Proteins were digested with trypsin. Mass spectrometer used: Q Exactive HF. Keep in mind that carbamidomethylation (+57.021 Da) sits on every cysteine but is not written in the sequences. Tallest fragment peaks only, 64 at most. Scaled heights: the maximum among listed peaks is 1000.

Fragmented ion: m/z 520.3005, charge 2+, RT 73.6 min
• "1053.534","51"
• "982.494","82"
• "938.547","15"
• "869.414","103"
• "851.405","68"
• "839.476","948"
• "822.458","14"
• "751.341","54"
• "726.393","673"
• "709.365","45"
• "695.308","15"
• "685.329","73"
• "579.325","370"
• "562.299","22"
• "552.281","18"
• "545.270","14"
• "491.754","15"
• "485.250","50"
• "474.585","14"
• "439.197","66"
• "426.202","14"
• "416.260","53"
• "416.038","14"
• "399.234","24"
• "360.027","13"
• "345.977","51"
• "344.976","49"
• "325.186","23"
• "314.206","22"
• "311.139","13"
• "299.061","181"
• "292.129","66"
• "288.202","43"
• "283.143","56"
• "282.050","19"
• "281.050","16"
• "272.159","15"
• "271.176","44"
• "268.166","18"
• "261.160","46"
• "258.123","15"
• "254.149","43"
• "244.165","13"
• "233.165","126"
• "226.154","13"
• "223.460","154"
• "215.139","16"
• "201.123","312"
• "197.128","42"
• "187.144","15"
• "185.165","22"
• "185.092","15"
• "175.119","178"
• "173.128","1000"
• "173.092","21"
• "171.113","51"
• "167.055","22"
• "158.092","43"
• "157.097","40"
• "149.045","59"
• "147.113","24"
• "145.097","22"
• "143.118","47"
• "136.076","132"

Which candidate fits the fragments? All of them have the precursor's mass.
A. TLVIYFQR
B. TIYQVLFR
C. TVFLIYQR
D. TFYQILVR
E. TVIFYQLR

TVIFYQLR, option E. Matched b and y fragment ions: 5 for A, 3 for B, 5 for C, 2 for D and 9 for E.

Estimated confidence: 99%
Assigned peaks:
  173.128 a2
  839.476 y6
  726.393 y5
  579.325 y4
  201.123 b2
  175.119 y1
  136.076 immonium Y
  233.165 internal IF-CO
  439.197 internal FYQ
  292.129 internal YQ
  283.143 internal FY-CO
  416.260 y3
  261.160 internal IF
  709.365 y5-NH3
  271.176 y2-NH3
  158.092 y1-NH3
  288.202 y2
  399.234 y3-NH3
  314.206 b3
  562.299 y4-NH3
  552.281 internal IFYQ
  938.547 y7
  311.139 internal FY